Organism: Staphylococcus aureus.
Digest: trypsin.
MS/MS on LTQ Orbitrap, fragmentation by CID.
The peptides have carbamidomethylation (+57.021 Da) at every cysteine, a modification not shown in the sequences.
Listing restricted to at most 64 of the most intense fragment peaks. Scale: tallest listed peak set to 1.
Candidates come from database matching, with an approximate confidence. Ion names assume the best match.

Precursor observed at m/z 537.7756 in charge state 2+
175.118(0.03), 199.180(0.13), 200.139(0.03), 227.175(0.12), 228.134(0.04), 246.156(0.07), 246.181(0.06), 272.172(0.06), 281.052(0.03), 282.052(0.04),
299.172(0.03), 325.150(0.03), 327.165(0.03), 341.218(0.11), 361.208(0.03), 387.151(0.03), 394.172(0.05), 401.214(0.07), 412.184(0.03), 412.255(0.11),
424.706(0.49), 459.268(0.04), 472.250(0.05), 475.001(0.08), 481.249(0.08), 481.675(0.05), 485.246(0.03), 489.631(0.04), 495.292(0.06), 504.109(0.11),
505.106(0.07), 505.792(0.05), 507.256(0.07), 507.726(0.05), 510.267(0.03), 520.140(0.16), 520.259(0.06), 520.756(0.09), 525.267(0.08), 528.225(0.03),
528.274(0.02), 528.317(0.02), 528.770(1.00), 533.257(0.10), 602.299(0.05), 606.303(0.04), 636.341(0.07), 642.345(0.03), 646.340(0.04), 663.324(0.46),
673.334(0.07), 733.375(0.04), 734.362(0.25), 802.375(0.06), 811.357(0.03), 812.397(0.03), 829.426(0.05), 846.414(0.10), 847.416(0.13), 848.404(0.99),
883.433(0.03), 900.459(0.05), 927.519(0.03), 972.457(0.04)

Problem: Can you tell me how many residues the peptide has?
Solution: It has 10 residues.

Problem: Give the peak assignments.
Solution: 246.18 -> y2 +VK | 361.21 -> y3 +D | 533.26 -> y5 +GD | 646.34 -> y6 +L | 733.38 -> y7 +S | 847.42 -> y8 +N | 228.13 -> b2 +QV | 325.15 -> b3-NH3 | 412.18 -> b4-NH3 | 525.27 -> b5-NH3 | 811.36 -> b8-H2O | 200.14 -> a2 | 528.77 -> prec-H2O++ | 387.15 -> int GDDV

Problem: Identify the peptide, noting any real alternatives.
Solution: QVNSLGDDVK 0.99

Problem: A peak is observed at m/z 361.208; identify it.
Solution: m/z 361.208 represents y3, namely the last 3 residues (DVK), charge 1+.